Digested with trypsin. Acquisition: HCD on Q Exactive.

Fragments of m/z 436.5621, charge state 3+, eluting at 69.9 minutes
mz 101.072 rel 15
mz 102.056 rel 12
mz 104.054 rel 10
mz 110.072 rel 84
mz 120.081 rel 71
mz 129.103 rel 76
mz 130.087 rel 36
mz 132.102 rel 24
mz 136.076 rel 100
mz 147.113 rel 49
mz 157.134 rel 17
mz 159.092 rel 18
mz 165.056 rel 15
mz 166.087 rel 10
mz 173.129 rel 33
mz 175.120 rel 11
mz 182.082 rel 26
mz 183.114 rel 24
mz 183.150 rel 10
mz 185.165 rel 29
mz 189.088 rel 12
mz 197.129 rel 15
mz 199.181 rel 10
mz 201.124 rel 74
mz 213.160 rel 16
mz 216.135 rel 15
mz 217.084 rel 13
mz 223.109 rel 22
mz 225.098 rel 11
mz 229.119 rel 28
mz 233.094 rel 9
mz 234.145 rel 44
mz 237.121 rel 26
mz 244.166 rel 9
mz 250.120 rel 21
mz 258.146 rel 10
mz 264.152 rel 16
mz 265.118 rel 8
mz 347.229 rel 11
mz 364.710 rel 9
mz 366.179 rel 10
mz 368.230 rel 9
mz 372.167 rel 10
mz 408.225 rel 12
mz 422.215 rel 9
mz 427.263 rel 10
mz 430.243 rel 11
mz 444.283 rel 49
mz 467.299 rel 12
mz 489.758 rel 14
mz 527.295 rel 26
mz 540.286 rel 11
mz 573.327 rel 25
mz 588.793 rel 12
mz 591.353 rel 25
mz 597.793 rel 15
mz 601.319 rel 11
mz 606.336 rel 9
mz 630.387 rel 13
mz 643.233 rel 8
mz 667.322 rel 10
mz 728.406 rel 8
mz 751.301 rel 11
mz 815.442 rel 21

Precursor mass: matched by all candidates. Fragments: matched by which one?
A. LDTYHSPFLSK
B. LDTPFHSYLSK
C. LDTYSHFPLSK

Answer: C

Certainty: 99%
Peaks accounted for: y1+ = 147.11, y2+ = 234.15, y3+ = 347.23, y4+ = 444.28, y5+ = 591.35, y6+ = 728.41, y6++ = 364.71, y7+ = 815.44, y7++ = 408.23, y8++ = 489.76, y9++ = 540.29, y10++ = 597.79, b2+ = 229.12, y1-H2O+ = 129.10, y1-NH3+ = 130.09, y2-H2O+ = 216.14, y4-NH3+ = 427.26, y10-H2O++ = 588.79, a2+ = 201.12, internal-DT-CO = 189.09, internal-DT = 217.08, internal-SH = 225.10, internal-TY = 265.12, internal-SHF = 372.17, imm H = 110.07, imm F = 120.08, imm Y = 136.08